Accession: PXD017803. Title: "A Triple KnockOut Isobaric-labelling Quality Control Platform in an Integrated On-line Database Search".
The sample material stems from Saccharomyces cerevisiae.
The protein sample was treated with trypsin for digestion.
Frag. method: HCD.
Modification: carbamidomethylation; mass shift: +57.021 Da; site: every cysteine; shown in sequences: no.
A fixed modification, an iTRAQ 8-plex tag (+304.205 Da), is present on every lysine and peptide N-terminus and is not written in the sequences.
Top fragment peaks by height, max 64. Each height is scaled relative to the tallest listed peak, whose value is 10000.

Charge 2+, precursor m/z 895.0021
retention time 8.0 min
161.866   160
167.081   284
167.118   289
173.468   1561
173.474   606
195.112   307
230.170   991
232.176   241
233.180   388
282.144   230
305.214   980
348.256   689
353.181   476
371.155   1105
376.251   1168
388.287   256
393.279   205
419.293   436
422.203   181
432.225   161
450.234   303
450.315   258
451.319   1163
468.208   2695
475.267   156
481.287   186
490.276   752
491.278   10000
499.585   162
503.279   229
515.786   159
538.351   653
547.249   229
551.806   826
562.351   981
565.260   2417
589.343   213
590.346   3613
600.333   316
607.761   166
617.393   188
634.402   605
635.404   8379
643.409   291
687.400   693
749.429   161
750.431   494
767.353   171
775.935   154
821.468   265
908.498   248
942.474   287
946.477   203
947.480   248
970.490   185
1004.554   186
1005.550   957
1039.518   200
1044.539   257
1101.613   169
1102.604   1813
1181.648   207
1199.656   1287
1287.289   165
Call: ADVPPPSADPSK
Est. probability: 0.99
Calculated mass: 1787.9879 Da
Share of listed intensity explained: 80%
Bonds covered: 11 of 11
Taxon: Saccharomyces cerevisiae
Order taken from the database: none
Identified fragments: y1 +K = 451.319; y2 +S = 538.351; y3 +P = 635.404; y4 +D = 750.431; y5 +A = 821.468; y6 +S = 908.498; y7 +P = 1005.550; y7^2 = 503.279; y8 +P = 1102.604; y8^2 = 551.806; y9 +P = 1199.656; y9^2 = 600.333; b1 +A = 376.251; b2 +D = 491.278; b3 +V = 590.346; b4 +P = 687.400; y3-H2O = 617.393; y9-H2O = 1181.648; a1 = 348.256; a3 = 562.351; internal PP-CO = 167.118; internal PP = 195.112; internal PPS = 282.144; internal PPSA = 353.181; internal PSAD = 371.155; internal PPPSA = 450.234; internal PPSAD = 468.208; internal PPPSAD = 565.260; tag ion = 305.214